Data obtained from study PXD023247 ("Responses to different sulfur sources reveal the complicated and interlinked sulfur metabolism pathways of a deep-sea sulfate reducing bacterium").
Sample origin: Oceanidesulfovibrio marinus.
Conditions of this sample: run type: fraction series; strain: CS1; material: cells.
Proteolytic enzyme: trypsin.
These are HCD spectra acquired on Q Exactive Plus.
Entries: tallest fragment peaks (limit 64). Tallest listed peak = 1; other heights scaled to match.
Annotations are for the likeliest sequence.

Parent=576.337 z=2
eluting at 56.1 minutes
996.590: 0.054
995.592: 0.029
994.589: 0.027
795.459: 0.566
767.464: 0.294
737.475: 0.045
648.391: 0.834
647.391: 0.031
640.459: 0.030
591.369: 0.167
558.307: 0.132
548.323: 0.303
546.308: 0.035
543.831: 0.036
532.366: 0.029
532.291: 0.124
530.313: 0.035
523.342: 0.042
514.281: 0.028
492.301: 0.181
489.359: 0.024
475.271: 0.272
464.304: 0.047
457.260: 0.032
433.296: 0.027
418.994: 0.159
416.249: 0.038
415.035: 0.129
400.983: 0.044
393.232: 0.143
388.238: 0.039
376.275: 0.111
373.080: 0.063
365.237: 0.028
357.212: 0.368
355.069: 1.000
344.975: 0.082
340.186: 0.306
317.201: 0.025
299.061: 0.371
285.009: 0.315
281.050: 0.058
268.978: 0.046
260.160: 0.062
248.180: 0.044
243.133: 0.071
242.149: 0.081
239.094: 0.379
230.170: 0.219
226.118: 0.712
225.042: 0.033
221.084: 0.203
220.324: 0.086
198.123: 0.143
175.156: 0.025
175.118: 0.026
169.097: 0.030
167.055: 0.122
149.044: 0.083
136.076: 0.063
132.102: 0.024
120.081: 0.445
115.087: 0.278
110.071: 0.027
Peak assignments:
132.102,y(1) +L
260.160,y(2) +Q
357.212,y(3) +P
393.232,b(1) +(+229.16)-Y
492.301,b(2) +V
591.369,b(3) +V
648.391,b(4) +G
795.459,b(5) +F
242.149,y(2)-18
243.133,y(2)-17
340.186,y(3)-17
365.237,a(1)
464.304,a(2)
767.464,a(5)
120.081,imm. F
136.076,imm. Y
230.170,cleaved tag
Rank 1: (+229.16)-YVVGFPQL (0.99)
Modified residues: a TMT 6/10/11-plex tag on the N-terminus
Chemical formula: C54[13C]4H87N10[15N]O13
Calculated mass: 1150.6589 Da
Intensity explained: 39%
Cleavages seen: 7 of 7
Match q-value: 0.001
Protein match: Outer membrane homotrimeric porin (DQK91_00960, A0A6P1ZL49)
Location: 423-430
Neutral mass: 1150.659 Da
Specificity: one end was not made by the enzyme
Order not shown by the fragments: none